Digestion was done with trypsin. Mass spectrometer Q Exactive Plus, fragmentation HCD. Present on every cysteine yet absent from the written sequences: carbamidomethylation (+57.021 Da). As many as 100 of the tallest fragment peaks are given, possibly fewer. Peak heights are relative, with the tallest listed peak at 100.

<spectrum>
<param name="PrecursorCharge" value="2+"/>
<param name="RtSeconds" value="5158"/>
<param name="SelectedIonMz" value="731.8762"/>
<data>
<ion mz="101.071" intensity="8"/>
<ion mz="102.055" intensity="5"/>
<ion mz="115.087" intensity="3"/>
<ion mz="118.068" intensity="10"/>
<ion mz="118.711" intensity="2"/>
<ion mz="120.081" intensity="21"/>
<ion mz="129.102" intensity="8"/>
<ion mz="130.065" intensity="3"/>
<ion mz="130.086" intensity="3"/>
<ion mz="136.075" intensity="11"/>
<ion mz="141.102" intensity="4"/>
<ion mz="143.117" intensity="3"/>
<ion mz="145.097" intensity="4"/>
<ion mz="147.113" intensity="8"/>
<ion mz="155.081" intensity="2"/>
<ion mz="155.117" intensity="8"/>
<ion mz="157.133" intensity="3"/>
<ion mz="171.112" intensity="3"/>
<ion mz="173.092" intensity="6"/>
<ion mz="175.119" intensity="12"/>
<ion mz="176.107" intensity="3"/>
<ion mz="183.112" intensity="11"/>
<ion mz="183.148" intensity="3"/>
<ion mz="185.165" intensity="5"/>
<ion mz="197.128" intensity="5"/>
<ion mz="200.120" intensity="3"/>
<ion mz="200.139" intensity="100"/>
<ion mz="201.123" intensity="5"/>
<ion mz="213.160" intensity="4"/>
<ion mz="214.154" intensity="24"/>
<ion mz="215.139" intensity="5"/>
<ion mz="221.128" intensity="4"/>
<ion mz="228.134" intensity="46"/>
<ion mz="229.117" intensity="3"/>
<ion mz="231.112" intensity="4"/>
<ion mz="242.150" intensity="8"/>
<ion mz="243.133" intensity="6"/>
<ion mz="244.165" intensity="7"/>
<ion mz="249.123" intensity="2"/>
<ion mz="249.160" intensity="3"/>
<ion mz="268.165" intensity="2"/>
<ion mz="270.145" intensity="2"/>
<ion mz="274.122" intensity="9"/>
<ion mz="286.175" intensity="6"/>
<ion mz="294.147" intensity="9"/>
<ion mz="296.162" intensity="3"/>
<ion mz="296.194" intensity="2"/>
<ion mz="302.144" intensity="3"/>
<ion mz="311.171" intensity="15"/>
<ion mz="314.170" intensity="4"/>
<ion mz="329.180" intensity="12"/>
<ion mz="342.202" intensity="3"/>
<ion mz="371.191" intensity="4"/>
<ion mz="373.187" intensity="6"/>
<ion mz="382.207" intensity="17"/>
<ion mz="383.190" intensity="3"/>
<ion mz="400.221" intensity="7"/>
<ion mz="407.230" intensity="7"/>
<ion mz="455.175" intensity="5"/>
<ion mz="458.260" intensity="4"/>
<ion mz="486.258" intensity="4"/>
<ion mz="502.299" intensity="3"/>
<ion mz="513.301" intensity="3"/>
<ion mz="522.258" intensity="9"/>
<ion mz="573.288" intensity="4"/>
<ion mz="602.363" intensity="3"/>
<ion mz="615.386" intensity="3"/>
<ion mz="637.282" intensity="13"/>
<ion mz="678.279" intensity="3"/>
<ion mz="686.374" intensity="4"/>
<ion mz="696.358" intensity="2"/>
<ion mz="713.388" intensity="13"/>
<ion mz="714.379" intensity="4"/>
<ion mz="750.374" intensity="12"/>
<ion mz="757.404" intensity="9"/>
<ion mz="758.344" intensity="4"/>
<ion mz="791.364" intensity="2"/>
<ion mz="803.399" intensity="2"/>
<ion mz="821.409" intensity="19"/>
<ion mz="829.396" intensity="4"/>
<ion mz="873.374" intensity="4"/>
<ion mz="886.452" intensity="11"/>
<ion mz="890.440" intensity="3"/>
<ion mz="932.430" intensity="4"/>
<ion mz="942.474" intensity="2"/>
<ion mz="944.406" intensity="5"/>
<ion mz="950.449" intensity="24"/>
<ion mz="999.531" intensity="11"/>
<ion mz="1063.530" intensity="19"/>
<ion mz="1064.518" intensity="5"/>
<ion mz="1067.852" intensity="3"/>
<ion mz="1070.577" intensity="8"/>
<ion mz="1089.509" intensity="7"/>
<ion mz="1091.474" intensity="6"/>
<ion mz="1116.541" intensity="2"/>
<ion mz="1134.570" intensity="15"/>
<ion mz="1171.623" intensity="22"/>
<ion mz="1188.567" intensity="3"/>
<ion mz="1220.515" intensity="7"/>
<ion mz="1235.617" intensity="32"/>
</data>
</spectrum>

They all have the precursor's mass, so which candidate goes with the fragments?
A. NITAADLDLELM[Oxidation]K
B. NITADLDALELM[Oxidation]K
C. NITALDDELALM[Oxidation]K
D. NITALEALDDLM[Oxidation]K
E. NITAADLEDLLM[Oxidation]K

D, NITALEALDDLM[Oxidation]K.

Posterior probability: 0.99
Labelled peaks: 200.139: a2, 228.134: b2, 1235.617: y11, 950.449: y8, 1171.623: y11-CH4SO, 1063.530: y9, 821.409: y7, 382.207: b4-H2O, 1134.570: y10, 311.171: b3-H2O, 637.282: y5, 713.388: b7, 329.180: b3, 750.374: y6, 886.452: y8-CH4SO, 999.531: y9-CH4SO, 522.258: y4, 294.147: y2, 757.404: y7-CH4SO, 129.102: y1-H2O, 1070.577: y10-CH4SO, 147.113: y1, 407.230: y3, 400.221: b4, 243.133: int LE, 173.092: int TA, 286.175: int ITA, 102.055: E immonium, 197.128: int IT-H2O, 215.139: int IT, 201.123: int LD-CO, 314.170: int ALE, 458.260: y4-CH4SO, 573.288: y5-CH4SO, 686.374: y6-CH4SO, 932.430: y8-H2O, 145.097: int TA-CO, 296.162: int ALE-H2O, 513.301: b5, 383.190: b4-NH3, 130.086: y1-NH3, 229.117: int LD, 155.081: int TA-H2O, 696.358: b7-NH3, 268.165: int ITA-H2O, 803.399: y7-H2O